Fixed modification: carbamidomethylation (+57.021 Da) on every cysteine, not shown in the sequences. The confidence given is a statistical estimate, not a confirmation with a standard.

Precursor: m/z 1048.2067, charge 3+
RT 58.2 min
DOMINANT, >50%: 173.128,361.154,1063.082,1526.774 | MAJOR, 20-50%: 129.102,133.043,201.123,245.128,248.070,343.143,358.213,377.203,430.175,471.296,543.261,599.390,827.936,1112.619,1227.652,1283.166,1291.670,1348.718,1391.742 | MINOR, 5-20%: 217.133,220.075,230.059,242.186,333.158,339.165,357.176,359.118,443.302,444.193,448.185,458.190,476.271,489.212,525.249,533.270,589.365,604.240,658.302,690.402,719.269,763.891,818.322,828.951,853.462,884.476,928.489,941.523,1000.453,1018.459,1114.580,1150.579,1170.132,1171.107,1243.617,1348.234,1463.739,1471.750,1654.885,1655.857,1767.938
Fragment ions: 377.203 = y3 +TEK | 476.271 = y4 +V | 589.365 = y5 +L | 690.402 = y6 +T | 853.462 = y7 +Y | 1114.580 = y9 +NF | 1243.617 = y10 +E | 1526.774 = y13 +PSV | 763.891 = y13 2+ | 1654.885 = y14 +K | 827.936 = y14 2+ | 1767.938 = y15 +L | 884.476 = y15 2+ | 1063.082 = y18 2+ +PFI | 1112.619 = y19 2+ +V | 1170.132 = y20 2+ +D | 1227.652 = y21 2+ +D | 1291.670 = y22 2+ +Q | 1348.234 = y23 2+ +I | 1391.742 = y24 2+ +S | 1471.750 = y25 2+ +C | 201.123 = b2 +TV | 361.154 = b3 +C | 448.185 = b4 +S | 1018.459 = b9 | 129.102 = y1-H2O | 1283.166 = y22-NH3 2+ | 343.143 = b3-H2O | 430.175 = b4-H2O | 543.261 = b5-H2O | 1000.453 = b9-H2O | 173.128 = a2 | 333.158 = a3 | 217.133 = internal PF-CO | 220.075 = internal CS-CO | 230.059 = internal CS-H2O | 242.186 = internal LK | 245.128 = internal PF | 248.070 = internal CS | 357.176 = internal IQD | 358.213 = internal PFI | 359.118 = internal QDD | 458.190 = internal QDDV | 471.296 = internal PFIL | 489.212 = internal CSIQ | 599.390 = internal PFILK | 133.043 = immonium C(cam)
Best match: TVCSIQDDVPFILKPSVENFYTLVTEK - very high, 99%
Theoretical neutral mass: 3141.5944 Da
Cleavages seen: 18 of 26
Measured neutral mass: 3141.598 Da

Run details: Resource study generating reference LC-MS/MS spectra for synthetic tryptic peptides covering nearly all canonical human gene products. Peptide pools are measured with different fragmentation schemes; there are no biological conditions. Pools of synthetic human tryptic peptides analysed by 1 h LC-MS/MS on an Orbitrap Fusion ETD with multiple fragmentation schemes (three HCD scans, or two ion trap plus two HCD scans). Conditions of this sample: run type: standard. The fragmentation method was HCD. Material: synthetic peptides.